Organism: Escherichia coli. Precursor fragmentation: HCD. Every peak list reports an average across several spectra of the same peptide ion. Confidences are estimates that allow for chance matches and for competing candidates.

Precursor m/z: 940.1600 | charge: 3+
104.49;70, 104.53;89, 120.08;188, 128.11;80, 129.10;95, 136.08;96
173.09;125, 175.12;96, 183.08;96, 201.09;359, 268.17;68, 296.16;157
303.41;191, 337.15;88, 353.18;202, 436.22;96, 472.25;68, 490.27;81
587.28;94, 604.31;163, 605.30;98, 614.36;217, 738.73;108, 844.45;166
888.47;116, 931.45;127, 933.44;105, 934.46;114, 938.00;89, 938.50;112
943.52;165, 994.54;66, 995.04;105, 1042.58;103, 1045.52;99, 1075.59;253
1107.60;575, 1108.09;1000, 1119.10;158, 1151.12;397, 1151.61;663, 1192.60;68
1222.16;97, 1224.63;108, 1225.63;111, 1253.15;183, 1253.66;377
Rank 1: EALGFSPELVM[Oxidation]SVTGNKVVTEPLAGTR
Estimated confidence: 99%
Chemical formula: C123H204N32O41S
Intensity explained: 78%
Fragment ions: y21^2+ 13C 1108.09 | b22^2+ 1151.61 | y21^2+ 1107.60 | y22^2+ 1151.12 | y24^2+ 13C 1253.66 | b2 201.09 | y21-64^2+ 1075.59 | y6 614.36 | b4-18 353.18 | F immonium 120.08 | y24^2+ 1253.15 | y8 844.45 | y9 943.52 | y22-64^2+ 1119.10 | b3-18 296.16 | a2 173.09 | y17^2+ 888.47 | precursor-17^3+ 934.46 | b18^2+ 938.50 | y23^2+ 1224.63 | y19^2+ 13C 995.04 | y10 1042.58 | b6 605.30 | b2-18 183.08 | y1 175.12 | b6-18 587.28 | y18^2+ 938.00 | y9^2+ 472.25 | y19^2+ 994.54